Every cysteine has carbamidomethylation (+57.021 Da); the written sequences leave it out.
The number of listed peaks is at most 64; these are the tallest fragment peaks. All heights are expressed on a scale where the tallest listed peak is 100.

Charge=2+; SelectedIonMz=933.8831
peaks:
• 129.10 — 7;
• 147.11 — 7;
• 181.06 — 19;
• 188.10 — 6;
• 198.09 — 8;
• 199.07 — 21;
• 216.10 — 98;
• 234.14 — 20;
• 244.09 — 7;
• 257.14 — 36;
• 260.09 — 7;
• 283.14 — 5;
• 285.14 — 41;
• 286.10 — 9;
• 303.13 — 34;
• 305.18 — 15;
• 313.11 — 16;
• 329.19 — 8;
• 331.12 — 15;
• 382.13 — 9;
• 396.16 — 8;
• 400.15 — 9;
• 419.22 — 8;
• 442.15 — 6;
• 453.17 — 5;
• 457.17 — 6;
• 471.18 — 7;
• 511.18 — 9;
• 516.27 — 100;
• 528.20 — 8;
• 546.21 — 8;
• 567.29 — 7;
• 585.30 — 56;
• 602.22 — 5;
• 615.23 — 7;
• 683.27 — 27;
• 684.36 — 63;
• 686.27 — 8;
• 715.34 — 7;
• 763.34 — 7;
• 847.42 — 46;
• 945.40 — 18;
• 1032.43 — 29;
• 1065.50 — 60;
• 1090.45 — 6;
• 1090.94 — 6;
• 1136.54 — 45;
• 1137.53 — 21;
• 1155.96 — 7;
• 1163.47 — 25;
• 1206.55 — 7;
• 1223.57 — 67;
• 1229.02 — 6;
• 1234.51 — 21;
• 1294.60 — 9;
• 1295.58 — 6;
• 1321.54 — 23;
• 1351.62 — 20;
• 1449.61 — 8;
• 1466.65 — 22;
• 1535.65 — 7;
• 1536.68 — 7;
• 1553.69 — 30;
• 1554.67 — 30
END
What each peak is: 147.11 y1; 234.14 y2; 305.18 y3; 419.22 y4; 516.27 y5; 683.27 y6; 945.40 y8; 1032.43 y9; 1163.47 y10; 1234.51 y11; 1321.54 y12; 216.10 b2; 303.13 b3; 546.21 b6; 129.10 y1-H2O; 585.30 y6-H3PO4; 684.36 y7-H3PO4; 847.42 y8-H3PO4; 1065.50 y10-H3PO4; 1136.54 y11-H3PO4; 1223.57 y12-H3PO4; 1294.60 y13-H3PO4; 1351.62 y14-H3PO4; 1466.65 y15-H3PO4; 1553.69 y16-H3PO4; 198.09 b2-H2O; 199.07 b2-NH3; 286.10 b3-NH3; 400.15 b4-H2O; 457.17 b5-H2O; 528.20 b6-H2O; 615.23 b7-H2O; 686.27 b8-H2O; 188.10 a2; 244.09 N[+0.9840]GA internal; 260.09 SN[+0.9840]G internal; 283.14 PNA internal; 313.11 QSN[+0.9840]-H2O internal; 331.12 QSN[+0.9840] internal; 382.13 MSY internal; 1137.53 y11-H3PO4 13C
Match: SQSN[+0.9840]GASAMSYVS[+79.9663]PNASK [99%]
Molecular formula: C72H116N21O33PS | Monoisotopic mass: 1865.7503 Da | Matched intensity: 80% | Bond coverage: 13 of 17 | Observed mass: 1865.752 Da | Residues the ladder does not order: S1-Q2, N4-A6, Y11-V12

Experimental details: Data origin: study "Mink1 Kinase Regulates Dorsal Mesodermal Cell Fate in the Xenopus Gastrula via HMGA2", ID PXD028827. Sample origin: Xenopus tropicalis. The mass spectrometer used for acquisition was LTQ Orbitrap Elite.